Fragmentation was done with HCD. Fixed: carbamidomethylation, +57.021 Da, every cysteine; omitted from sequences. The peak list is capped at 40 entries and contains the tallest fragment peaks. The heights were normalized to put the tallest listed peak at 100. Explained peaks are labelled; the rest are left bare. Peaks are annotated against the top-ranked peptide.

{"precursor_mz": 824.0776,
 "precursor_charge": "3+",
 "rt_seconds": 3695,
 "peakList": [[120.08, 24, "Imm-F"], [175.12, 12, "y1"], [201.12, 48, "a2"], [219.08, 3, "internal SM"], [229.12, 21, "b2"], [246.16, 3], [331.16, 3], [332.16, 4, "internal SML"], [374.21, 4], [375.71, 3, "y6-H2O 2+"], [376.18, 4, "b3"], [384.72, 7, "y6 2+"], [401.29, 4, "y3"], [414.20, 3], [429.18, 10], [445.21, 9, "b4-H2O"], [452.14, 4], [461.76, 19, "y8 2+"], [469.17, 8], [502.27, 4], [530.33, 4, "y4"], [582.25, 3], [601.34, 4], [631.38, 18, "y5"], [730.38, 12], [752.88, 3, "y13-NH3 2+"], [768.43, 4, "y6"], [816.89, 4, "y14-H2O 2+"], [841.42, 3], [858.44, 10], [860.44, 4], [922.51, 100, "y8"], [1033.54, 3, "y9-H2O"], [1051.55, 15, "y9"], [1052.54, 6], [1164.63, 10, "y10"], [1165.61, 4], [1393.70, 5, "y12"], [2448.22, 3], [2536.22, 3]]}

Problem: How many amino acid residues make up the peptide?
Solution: 21 amino acid residues.

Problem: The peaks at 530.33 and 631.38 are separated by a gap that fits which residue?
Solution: Gap: 101.05 | Match: threonine (T) | Residue mass: 101.05

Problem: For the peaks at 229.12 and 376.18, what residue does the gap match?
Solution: A difference of 147.06 is observed; it matches phenylalanine (F), residue mass 147.07.

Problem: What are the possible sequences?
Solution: DLFSMLLEQNDLEPGHTELLR (99%)

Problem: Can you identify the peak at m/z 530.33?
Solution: That's y4 at m/z 530.33, in other words the last 4 residues (ELLR), charge 1+.

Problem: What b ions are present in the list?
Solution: b2 and b3.

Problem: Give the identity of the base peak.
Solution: The identity of the m/z 922.51 peak is y8: the last 8 residues (PGHTELLR), charge 1+.

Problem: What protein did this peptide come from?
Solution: FAS-associated death domain protein (FADD, Q13158), residues 44 to 64.